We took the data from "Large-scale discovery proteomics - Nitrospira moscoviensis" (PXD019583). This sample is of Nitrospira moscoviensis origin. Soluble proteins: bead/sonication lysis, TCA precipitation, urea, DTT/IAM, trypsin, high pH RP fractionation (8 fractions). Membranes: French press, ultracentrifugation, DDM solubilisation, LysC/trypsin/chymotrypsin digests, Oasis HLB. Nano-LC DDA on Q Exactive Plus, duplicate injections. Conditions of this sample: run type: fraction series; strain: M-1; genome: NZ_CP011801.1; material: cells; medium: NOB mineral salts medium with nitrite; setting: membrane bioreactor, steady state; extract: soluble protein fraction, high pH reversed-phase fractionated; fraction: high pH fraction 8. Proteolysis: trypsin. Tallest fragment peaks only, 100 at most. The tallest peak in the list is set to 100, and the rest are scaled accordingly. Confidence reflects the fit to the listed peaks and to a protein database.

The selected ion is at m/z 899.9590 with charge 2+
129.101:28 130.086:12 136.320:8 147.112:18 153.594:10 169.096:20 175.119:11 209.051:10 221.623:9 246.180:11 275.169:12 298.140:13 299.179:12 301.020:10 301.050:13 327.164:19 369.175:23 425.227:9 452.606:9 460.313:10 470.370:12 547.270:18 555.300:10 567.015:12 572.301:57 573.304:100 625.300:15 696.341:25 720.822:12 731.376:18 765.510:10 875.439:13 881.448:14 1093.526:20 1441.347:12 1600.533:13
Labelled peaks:
y_1 +K: 147.112
y_2 +V: 246.180
y_4 +TL: 460.313
b_3 +AAR: 299.179
b_8: 875.439
b_10 +FA: 1093.526
b_10++: 547.270
b_13++ +MDT: 720.822
y_1-H2O: 129.101
y_1-NH3: 130.086
Top candidate: AARPSYTQFAMDTLVK [probable]
Mods: none
Chemical formula: C80H127N21O24S
Calculated mass: 1797.9084 Da
Precursor error: -2.7 ppm
Matched intensity: 24%
Bonds covered: 7 of 15
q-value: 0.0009
Protein: 1-deoxy-D-xylulose-5-phosphate synthase (dxs, A0A0K2G973)
Taxon: Nitrospira moscoviensis
Observed mass: 1797.903 Da
Residues whose order the peaks leave open: A1-R3, P4-Q8, F9-A10, M11-D12